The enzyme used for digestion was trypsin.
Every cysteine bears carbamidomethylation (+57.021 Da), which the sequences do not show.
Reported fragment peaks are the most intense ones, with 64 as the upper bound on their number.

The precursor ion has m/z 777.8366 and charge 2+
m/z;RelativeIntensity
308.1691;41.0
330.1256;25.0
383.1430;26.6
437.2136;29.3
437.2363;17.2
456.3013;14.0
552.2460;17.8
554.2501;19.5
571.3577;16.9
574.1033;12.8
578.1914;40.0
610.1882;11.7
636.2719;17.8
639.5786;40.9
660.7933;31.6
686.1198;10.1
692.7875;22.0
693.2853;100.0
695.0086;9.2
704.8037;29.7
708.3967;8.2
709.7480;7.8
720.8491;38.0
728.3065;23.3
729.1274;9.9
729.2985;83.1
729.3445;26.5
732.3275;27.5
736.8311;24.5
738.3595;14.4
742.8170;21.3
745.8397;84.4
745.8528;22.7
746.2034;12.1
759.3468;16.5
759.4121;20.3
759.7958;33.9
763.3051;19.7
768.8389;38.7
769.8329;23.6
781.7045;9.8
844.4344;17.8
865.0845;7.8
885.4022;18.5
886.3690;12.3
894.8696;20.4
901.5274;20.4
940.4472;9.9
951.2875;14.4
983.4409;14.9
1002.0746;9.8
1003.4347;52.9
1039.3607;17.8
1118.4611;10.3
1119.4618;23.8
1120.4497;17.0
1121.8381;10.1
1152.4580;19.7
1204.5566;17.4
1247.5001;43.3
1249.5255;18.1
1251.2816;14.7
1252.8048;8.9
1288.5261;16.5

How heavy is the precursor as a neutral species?
The value is 1553.659 Da, the product of (m/z − 1.00728) and 2.

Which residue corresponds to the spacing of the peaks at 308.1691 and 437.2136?
A difference of 129.0445 is observed; it matches glutamate (E), residue mass 129.0426.

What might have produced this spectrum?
{"VAHEDPM(ox)Y(ph)DIIR": 0.99}

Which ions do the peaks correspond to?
{"759.35": "y5", "1003.43": "y7", "1118.46": "y8", "1247.50": "y9", "692.79": "y10^2", "728.31": "y11^2", "308.17": "b3", "437.21": "b4", "552.25": "b5", "1039.36": "b8", "745.84": "prec-CH4SO^2", "768.84": "prec-H2O^2"}

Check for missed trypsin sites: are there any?
There are none.

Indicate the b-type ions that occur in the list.
b3, b4, b5 and b8.

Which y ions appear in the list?
y5, y7, y8, y9, y10 and y11.